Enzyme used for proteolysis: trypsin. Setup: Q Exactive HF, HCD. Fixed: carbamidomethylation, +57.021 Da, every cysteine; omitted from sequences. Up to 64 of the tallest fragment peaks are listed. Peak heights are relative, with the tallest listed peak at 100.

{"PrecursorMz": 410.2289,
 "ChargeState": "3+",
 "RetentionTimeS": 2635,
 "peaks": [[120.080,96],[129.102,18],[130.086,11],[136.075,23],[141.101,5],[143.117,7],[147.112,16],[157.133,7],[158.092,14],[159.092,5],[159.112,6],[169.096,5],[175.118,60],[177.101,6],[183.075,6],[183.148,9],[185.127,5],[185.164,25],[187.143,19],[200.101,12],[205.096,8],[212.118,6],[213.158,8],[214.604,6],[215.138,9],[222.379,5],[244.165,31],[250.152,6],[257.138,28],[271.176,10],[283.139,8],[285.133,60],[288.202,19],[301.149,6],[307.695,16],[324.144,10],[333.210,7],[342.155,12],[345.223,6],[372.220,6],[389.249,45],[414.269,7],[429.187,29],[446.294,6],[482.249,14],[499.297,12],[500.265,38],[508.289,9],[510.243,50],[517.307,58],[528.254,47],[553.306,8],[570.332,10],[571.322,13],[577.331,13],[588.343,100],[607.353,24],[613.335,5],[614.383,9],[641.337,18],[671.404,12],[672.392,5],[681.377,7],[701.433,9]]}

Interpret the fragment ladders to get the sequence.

The precursor at m/z 410.2289, charge 3+, has a neutral mass of 1227.665 Da.

Reading the y ions from the C-terminus, with water plus a proton (19.018) as the start:
y1 175.118: +156.100 = R
y2 288.202: +113.084 = L/I
y3 389.249: +101.047 = T
y4 517.307: +128.058 = Q
y5 588.343: +71.036 = A
y6 701.433: +113.090 = L/I
How far from the last y ion to MH+? 527.24 = a gap of unknown composition

b ladder, starting at 1.007 for a proton, read from the N-terminus:
b2 285.133: +284.126 = a mass that would fit F + H
b3 342.155: +57.022 = G
b4 429.187: +87.032 = S
b5 528.254: +99.067 = V
b6 641.337: +113.083 = L/I

Putting the steps together: {284.126}GSVLAQTLR. This is not a full sequence. L stands for leucine or isoleucine, which have the same mass.

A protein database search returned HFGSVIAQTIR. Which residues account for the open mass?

284.126 Da is HF, whose residues add up to 284.127.
Whole peptide: calculated 1227.672 Da, measured 1227.665.

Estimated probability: 0.99
Interpreted peaks: 120.080 -> imm(F), 157.133 -> internal-IA-CO, 158.092 -> y1-NH3, 175.118 -> y1, 177.101 -> internal-FG-CO, 185.127 -> internal-IA, 185.164 -> internal-VI-CO, 187.143 -> internal-TI-CO, 200.101 -> internal-AQ, 205.096 -> internal-FG, 213.158 -> internal-VI, 215.138 -> internal-TI, 250.152 -> y4-H2O++, 257.138 -> a2, 271.176 -> y2-NH3, 283.139 -> internal-AQT-H2O, 285.133 -> b2, 288.202 -> y2, 301.149 -> internal-AQT, 324.144 -> b3-H2O, 342.155 -> b3, 372.220 -> y3-NH3, 389.249 -> y3, 429.187 -> b4, 499.297 -> y4-H2O, 510.243 -> b5-H2O, 517.307 -> y4, 528.254 -> b5, 570.332 -> y5-H2O, 571.322 -> y5-NH3, 588.343 -> y5, 641.337 -> b6, 701.433 -> y6